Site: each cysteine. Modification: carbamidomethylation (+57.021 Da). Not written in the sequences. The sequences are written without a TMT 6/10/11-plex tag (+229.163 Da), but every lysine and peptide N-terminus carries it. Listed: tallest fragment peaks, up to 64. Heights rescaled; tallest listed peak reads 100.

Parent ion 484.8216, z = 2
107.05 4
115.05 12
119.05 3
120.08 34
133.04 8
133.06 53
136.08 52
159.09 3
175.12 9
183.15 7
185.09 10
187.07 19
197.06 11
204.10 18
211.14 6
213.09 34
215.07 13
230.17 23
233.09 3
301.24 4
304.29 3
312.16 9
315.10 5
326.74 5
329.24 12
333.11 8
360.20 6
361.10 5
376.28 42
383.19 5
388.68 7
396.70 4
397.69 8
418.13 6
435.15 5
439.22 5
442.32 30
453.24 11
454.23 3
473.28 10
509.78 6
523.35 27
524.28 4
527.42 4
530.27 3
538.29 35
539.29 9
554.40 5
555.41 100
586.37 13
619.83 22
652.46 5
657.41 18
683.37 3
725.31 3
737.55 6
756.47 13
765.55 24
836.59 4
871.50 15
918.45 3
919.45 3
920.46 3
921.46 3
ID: VLLPLAN
Match confidence: secure, 98%
Molecular formula: C43[13C]4H82N9[15N]O11 | Matched intensity: 37% | Backbone bonds with an ion: 6 of 6 | Protein's organism: Rattus norvegicus | Specificity: one end was not made by the enzyme
Fragment annotation:
| m/z | ion |
|---|---|
| 555.41 | b3 |
| 133.06 | y1 |
| 442.32 | b2 |
| 765.55 | b5 |
| 230.17 | intact tag |
| 187.07 | y2-NH3 |
| 204.10 | y2 |
| 115.05 | y1-H2O |
| 329.24 | b1 |
| 737.55 | a5 |
| 652.46 | b4 |
| 836.59 | b6 |
| 301.24 | a1 |
| 527.42 | a3 |

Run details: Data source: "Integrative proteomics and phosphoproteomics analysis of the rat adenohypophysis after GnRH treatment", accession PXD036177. Sample species: Rattus norvegicus. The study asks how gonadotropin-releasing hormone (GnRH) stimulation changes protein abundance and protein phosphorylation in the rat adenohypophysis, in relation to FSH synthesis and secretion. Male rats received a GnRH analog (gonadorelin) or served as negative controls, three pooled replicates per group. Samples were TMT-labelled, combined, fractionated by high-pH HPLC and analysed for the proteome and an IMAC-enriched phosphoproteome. The sample: material: adenohypophysis; multiplexed conditions: negative control and GnRH (gonadorelin) treated. The sample was digested using trypsin. Precursors were fragmented using HCD; instrument: Q Exactive HF.